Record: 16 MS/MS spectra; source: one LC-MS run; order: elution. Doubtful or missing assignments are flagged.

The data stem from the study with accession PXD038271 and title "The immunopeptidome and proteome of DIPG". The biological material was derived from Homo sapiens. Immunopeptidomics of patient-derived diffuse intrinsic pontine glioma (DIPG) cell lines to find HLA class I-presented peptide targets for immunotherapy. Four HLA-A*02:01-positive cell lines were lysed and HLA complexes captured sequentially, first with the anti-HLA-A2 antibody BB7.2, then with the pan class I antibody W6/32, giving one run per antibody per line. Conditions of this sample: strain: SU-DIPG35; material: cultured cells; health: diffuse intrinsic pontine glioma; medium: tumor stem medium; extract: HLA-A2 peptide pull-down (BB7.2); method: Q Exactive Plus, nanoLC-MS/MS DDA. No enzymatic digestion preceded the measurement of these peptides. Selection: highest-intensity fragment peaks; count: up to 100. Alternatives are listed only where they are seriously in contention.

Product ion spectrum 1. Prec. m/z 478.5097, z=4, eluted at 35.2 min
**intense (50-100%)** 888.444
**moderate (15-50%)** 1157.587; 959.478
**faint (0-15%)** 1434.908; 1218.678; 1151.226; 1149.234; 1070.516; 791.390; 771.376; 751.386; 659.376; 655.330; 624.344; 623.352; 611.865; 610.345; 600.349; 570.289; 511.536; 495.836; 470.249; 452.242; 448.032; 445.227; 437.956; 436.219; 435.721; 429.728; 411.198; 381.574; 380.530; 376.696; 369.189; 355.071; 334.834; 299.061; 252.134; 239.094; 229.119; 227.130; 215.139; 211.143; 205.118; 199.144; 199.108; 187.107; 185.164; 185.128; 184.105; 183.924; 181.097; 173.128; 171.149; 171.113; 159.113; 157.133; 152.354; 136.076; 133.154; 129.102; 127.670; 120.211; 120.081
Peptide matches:
- VVLNGGTIPTAPPSHTGRH | highly likely
Annotation: 171.113 int. PT-CO | 171.149 a2 | 181.097 int. PT-H2O | 199.108 int. PT | 199.144 b2 | 211.143 int. IP | 215.139 int. TI | 435.721 y8-H2O^2 | 436.219 y8-NH3^2 | 452.242 y4-H2O | 470.249 y4 | 570.289 y11-H2O^2 | 623.352 b7-H2O | 624.344 b7-NH3 | 791.390 y7 | 888.444 y8 | 959.478 y9 | 1157.587 y11

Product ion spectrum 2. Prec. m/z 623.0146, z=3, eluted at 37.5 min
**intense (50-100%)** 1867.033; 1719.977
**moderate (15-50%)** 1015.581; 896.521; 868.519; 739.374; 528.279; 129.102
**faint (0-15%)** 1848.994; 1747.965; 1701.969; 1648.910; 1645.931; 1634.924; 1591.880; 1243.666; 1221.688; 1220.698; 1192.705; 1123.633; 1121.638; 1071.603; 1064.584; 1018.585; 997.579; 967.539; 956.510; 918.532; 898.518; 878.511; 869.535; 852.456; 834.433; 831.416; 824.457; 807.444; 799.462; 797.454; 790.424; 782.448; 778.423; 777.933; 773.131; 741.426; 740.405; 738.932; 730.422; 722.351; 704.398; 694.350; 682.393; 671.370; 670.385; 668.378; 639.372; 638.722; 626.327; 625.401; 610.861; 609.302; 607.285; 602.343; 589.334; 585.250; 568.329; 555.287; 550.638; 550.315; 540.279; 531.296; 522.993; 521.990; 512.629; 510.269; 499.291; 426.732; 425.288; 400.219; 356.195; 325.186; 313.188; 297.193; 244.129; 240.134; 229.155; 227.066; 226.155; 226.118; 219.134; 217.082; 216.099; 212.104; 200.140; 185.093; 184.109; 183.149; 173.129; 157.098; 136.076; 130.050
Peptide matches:
- [Acetyl]-AAKSQPNIPKAKSLDGVT | almost certain
Annotation: 157.098 b3^2 | 185.093 b2 | 219.134 y2 | 297.193 int. PKA | 313.188 b3 | 325.186 int. PNI | 400.219 b4 | 425.288 int. PKAK | 426.732 b8^2 | 499.291 y10-H2O^2 | 510.269 b5-H2O | 528.279 b5 | 625.401 int. PKAKSL | 670.385 y13^2 | 682.393 b13^2 | 722.351 b7-NH3 | 730.422 b14-NH3^2 | 738.932 b14^2 | 739.374 b7 | 777.933 y15^2 | 790.424 y8 | 852.456 b8 | 918.532 y9 | 997.579 y10-H2O | 1015.581 y10 | 1591.880 b15 | 1648.910 b16 | 1719.977 a17 | 1747.965 b17 | 1867.033 parent

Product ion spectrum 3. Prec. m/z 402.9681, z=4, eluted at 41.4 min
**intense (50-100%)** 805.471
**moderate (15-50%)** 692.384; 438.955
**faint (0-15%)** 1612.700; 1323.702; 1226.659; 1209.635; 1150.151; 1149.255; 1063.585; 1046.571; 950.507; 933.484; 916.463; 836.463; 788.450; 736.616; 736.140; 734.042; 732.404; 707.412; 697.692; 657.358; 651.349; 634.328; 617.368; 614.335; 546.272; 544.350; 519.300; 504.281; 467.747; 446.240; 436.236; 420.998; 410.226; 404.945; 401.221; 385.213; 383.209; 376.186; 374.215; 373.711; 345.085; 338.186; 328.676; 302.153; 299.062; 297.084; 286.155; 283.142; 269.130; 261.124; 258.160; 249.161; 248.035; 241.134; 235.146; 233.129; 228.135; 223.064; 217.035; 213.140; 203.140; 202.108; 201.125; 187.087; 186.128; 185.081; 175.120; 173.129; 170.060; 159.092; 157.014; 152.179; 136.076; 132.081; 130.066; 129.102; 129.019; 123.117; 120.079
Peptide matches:
- WVPYINGKFKKDN | almost certain
Annotation: 120.079 imm(F) | 136.076 imm(Y) | 159.092 imm(W) | 258.160 a2 | 286.155 b2 | 376.186 y3 | 383.209 b3 | 410.226 y7-NH3^2 | 504.281 y4 | 546.272 b4 | 634.328 y5-NH3 | 651.349 y5 | 836.463 y7 | 933.484 y8-NH3 | 950.507 y8 | 1046.571 y9-NH3 | 1063.585 y9 | 1209.635 y10-NH3 | 1226.659 y10 | 1323.702 y11

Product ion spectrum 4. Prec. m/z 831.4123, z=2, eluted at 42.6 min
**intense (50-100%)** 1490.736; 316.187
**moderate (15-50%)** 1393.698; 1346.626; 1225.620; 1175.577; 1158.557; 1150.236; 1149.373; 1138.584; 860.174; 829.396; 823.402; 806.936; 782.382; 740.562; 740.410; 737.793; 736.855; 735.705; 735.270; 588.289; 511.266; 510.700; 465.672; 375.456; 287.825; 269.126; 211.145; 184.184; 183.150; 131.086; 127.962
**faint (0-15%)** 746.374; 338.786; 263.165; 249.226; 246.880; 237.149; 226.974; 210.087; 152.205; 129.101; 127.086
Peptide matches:
- NGPPASPSLSHEATPLS | highly likely
Annotation: 269.126 b3 | 316.187 y3 | 823.402 y8-H2O | 1138.584 y11 | 1225.620 y12 | 1346.626 b14 | 1393.698 y14 | 1490.736 y15

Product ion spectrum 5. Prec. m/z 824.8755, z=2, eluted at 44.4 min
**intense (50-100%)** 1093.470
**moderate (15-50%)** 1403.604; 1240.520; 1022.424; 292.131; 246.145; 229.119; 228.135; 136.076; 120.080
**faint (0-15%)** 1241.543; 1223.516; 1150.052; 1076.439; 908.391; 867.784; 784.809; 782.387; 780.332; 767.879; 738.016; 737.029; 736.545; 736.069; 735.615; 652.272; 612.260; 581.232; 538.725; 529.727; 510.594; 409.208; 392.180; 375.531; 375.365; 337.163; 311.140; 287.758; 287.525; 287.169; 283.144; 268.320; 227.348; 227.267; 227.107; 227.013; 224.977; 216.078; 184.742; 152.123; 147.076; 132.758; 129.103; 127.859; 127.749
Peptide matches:
- AQHDEAQQNAFYQV | almost certain
Annotation: 120.080 imm(F) | 136.076 imm(Y) | 228.135 y2-H2O | 229.119 y2-NH3 | 246.145 y2 | 283.144 int. FY-CO | 292.131 int. YQ | 311.140 int. FY | 337.163 b3 | 392.180 y3-NH3 | 409.208 y3 | 538.725 b10-NH3^2 | 581.232 b5 | 612.260 b11-NH3^2 | 652.272 b6 | 780.332 b7 | 908.391 b8 | 1022.424 b9 | 1076.439 b10-NH3 | 1093.470 b10 | 1223.516 b11-NH3 | 1403.604 b12

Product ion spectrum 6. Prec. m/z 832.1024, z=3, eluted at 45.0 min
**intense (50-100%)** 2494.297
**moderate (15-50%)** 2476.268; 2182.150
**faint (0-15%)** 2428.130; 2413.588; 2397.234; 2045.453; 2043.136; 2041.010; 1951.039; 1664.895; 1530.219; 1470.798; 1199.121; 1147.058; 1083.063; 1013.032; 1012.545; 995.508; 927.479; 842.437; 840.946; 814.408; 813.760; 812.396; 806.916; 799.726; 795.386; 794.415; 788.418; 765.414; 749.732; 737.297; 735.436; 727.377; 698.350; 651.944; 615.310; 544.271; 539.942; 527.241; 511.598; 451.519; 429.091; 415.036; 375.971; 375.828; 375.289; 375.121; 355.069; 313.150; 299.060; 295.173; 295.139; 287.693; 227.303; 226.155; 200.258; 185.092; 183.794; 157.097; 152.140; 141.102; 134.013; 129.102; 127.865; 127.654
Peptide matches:
- PSQSANLLAEAKKLNDAQAPKADN | highly likely
Annotation: 157.097 a2 | 185.092 b2 | 295.139 b3-H2O | 313.150 b3 | 527.241 y5-NH3 | 544.271 y5 | 615.310 y6 | 698.350 b7 | 794.415 b8-NH3 | 806.916 y15^2 | 814.408 y8 | 840.946 b16^2 | 842.437 y16^2 | 1012.545 y19^2 | 1083.063 y21-NH3^2 | 1199.121 y23^2 | 1951.039 b19 | 2182.150 y21 | 2397.234 y23 | 2494.297 parent

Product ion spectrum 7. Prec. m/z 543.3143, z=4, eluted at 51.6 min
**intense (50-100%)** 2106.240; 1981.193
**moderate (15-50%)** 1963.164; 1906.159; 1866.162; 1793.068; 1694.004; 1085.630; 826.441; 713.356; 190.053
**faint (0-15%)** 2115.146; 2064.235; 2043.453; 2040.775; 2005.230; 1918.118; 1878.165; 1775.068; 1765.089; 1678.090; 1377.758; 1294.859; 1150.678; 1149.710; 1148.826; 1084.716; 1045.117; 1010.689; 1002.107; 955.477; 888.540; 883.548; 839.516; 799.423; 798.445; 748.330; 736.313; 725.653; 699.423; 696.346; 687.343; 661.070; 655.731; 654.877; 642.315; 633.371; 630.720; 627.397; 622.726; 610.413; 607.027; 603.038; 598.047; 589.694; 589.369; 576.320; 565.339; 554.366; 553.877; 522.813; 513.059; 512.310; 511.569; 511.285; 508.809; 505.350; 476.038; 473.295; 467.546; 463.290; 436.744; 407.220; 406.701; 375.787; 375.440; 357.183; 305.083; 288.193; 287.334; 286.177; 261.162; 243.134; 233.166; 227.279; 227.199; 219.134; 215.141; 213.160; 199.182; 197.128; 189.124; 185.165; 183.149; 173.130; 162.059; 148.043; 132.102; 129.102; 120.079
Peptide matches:
- [Acetyl]-M[Oxidation]DTSRVQPIKLARVTKVLG | almost certain
Annotation: 162.059 a1 | 189.124 y2 | 190.053 b1 | 288.193 y3 | 305.083 b2 | 622.726 y17^3 | 661.070 y18^3 | 748.330 b6 | 1084.716 y10 | 1085.630 parent^2 | 1294.859 y12 | 1678.090 y15 | 1866.162 y17 | 1918.118 b17-CH4SO | 1963.164 y18-H2O | 1981.193 y18

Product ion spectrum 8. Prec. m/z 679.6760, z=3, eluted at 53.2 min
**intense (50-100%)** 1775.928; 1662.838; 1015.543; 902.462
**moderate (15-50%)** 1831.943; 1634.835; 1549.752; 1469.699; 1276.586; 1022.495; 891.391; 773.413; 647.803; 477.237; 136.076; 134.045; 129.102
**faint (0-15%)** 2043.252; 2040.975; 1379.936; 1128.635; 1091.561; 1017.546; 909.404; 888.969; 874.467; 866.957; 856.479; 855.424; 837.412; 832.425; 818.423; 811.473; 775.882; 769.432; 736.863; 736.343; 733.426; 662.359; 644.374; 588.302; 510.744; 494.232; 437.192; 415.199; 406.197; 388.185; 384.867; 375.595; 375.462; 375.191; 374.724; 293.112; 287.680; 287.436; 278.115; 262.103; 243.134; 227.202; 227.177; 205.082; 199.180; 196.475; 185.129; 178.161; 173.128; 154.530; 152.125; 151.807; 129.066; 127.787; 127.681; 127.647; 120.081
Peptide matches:
- KTGTAEM[Oxidation]SSILEERILGAD | almost certain
Annotation: 129.066 int. GA | 134.045 y1 | 199.180 int. IL-CO | 205.082 y2 | 227.177 int. IL | 243.134 int. LE | 262.103 y3 | 375.191 y4 | 588.302 b6 | 644.374 y6 | 773.413 y7 | 891.391 b9-H2O | 902.462 y8 | 909.404 b9 | 1015.543 y9 | 1022.495 b10 | 1128.635 y10 | 1549.752 b14 | 1634.835 a15 | 1662.838 b15 | 1775.928 b16

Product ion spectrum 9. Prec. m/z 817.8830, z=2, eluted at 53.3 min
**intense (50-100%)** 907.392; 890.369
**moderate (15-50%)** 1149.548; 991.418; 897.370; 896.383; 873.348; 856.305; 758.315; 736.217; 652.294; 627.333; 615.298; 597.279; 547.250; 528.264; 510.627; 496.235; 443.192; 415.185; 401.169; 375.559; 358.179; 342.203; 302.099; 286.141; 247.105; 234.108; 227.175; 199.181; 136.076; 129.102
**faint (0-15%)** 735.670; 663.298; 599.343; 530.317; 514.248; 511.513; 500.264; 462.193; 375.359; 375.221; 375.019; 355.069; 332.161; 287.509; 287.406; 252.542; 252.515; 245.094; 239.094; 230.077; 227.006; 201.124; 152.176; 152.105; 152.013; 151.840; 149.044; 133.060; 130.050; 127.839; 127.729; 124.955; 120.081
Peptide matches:
- LLDGEVTPYANTNNN | almost certain
Annotation: 133.060 y1 | 136.076 imm(Y) | 199.181 a2 | 227.175 b2 | 230.077 y2-NH3 | 247.105 y2 | 286.141 int. LDG | 302.099 int. DGE | 332.161 int. PYA | 342.203 b3 | 462.193 y4 | 528.264 b5 | 547.250 int. PYANT | 599.343 a6 | 627.333 b6 | 890.369 y8-NH3 | 907.392 y8 | 991.418 y9-NH3

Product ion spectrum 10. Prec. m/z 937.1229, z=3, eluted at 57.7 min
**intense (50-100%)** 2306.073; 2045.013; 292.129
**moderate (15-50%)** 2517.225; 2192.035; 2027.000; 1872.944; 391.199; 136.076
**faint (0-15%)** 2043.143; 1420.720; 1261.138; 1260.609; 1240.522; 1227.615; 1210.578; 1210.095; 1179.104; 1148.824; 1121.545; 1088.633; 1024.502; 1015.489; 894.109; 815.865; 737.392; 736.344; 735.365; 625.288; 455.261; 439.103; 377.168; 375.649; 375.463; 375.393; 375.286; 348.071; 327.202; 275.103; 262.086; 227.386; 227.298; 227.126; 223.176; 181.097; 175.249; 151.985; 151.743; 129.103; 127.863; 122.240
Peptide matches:
- YQVLNM[Oxidation]PNLNADQRNGFIQSLKDD | highly likely
Annotation: 136.076 imm(Y) | 262.086 int. NM[Oxidation] | 275.103 b2-NH3 | 292.129 b2 | 327.202 int. VLN | 377.168 y3 | 391.199 b3 | 455.261 int. QVLN | 1210.095 y21^2 | 1420.720 y12 | 2027.000 y18-H2O | 2045.013 y18 | 2192.035 y19 | 2306.073 y20

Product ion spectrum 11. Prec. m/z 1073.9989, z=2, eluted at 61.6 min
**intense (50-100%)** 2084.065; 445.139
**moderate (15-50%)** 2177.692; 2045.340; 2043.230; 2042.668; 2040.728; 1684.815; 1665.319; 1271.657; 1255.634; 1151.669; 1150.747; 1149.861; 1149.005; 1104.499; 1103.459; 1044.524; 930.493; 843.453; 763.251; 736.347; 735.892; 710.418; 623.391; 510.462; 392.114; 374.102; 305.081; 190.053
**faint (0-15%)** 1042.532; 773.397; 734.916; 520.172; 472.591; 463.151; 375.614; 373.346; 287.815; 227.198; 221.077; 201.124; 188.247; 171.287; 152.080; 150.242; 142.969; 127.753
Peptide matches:
- [Acetyl]-M[Oxidation]DSAGQDINLNSPNKGLLSD | almost certain
Annotation: 190.053 b1 | 221.077 y2 | 305.081 b2 | 374.102 b3-H2O | 392.114 b3 | 445.139 b4-H2O | 463.151 b4 | 520.172 b5 | 623.391 int. PNKGLL | 763.251 b7 | 843.453 y8 | 930.493 y9 | 1044.524 y10 | 1103.459 b10 | 1271.657 y12

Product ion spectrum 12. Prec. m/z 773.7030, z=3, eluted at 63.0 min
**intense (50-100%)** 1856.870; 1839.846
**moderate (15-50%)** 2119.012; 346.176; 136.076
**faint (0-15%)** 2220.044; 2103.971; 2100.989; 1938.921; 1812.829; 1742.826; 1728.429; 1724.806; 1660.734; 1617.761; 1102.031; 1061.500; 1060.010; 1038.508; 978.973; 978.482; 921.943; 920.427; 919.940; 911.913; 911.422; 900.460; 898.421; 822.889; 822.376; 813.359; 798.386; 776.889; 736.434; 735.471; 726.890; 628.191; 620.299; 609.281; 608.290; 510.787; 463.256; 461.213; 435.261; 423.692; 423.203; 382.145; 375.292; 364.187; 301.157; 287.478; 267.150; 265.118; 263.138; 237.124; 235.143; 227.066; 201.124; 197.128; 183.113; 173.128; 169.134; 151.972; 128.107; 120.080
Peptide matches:
- SLYVMM[Oxidation]TVTNWFNHVRSAF | about even
- SLYVM[Oxidation]MTVTNWFNHVRSAF | less likely
Positional isomers that this scan does not fully resolve.
Annotation (top candidate): 120.080 imm(F) | 136.076 imm(Y) | 173.128 a2 | 183.113 b2-H2O | 201.124 b2 | 235.143 int. YV-CO | 237.124 y2 | 263.138 int. YV | 346.176 b3-H2O | 364.187 b3 | 435.261 a4 | 463.256 b4 | 911.422 b15-H2O^2 | 911.913 b15-NH3^2 | 919.940 y15-H2O^2 | 920.427 b15^2 | 978.482 y16^2 | 1060.010 y17^2 | 1839.846 b15 | 1856.870 y15 | 1938.921 y16-NH3 | 2100.989 y17-H2O | 2119.012 y17

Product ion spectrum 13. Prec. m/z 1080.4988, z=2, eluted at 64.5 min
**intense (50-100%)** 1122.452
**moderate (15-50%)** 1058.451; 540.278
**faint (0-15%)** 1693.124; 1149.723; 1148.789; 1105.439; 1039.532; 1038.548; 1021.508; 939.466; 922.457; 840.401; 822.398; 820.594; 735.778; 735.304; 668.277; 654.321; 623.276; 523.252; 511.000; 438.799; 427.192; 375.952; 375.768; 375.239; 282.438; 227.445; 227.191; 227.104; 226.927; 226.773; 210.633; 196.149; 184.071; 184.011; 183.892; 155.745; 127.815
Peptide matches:
- PSQNINWVVPEGGGGPAYNGM[Oxidation] | highly likely
Annotation: 227.104 int. PE | 427.192 b4 | 523.252 b5-NH3 | 540.278 b5 | 654.321 b6 | 668.277 y6 | 822.398 b7-H2O | 840.401 b7 | 939.466 b8 | 1021.508 b9-NH3 | 1058.451 y12-CH4SO | 1122.452 y12

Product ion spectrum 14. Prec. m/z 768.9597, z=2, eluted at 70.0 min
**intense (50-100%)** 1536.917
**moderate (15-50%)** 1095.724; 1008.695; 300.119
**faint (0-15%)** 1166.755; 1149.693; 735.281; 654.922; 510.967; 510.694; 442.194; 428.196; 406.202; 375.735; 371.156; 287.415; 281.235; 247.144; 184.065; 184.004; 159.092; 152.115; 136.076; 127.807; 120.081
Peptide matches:
- [Acetyl]-ADAAASPVGKRLLLL | highly likely
Annotation: 300.119 b3 | 371.156 b4 | 442.194 b5 | 654.922 y13^2 | 1008.695 y9 | 1095.724 y10 | 1166.755 y11 | 1536.917 parent

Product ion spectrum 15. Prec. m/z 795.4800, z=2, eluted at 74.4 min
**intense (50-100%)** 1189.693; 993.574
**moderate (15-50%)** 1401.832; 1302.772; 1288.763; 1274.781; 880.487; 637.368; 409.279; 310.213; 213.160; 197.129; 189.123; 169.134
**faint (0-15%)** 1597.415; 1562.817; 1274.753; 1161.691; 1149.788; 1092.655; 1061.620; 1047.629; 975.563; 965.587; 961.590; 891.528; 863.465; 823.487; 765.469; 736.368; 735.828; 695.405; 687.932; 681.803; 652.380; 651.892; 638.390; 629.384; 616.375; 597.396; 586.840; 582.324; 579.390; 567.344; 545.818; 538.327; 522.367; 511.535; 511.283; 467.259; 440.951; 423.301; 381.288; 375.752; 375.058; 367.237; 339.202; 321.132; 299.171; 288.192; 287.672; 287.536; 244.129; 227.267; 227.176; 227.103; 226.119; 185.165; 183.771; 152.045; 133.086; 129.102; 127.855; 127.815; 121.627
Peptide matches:
- LDKPQLQGIPVLVLG | almost certain
Annotation: 169.134 int. PV-CO | 185.165 int. VL-CO | 189.123 y2 | 197.129 int. PV | 213.160 int. VL | 226.119 int. PQ | 244.129 int. DK | 288.192 y3 | 299.171 int. LQG | 310.213 int. IPV | 339.202 b3-H2O | 367.237 int. GIPV | 409.279 int. PVLV | 467.259 int. PQLQ | 522.367 int. PVLVL | 545.818 b10^2 | 582.324 b5 | 586.840 b11-NH3^2 | 597.396 y6 | 637.368 int. PQLQGI | 651.892 b12^2 | 695.405 b6 | 863.465 b8-NH3 | 880.487 b8 | 975.563 b9-H2O | 993.574 b9 | 1161.691 a11 | 1189.693 b11 | 1274.781 a12 | 1302.772 b12

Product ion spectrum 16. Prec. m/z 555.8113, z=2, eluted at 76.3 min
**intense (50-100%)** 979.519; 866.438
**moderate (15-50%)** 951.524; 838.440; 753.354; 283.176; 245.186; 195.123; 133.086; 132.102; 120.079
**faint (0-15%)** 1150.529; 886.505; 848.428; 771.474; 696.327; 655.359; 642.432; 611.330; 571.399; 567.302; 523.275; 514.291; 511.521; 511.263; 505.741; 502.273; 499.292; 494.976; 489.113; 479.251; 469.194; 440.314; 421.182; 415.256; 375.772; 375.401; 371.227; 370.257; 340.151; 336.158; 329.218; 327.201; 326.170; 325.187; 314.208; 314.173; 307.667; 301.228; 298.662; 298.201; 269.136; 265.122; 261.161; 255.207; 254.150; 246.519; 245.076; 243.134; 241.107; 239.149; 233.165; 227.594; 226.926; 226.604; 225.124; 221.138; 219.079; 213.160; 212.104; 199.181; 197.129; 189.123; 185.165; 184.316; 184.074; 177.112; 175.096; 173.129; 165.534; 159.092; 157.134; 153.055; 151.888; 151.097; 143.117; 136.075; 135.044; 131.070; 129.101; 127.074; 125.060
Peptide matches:
- [Gln->pyro-Glu]-QLDEARGLLL | almost certain
Annotation: 132.102 y1 | 197.129 a2 | 225.124 b2 | 245.076 int. DE | 245.186 y2 | 340.151 b3 | 469.194 b4 | 571.399 y5 | 642.432 y6 | 696.327 b6 | 753.354 b7 | 771.474 y7 | 838.440 a8 | 848.428 b8-H2O | 866.438 b8 | 886.505 y8 | 951.524 a9 | 979.519 b9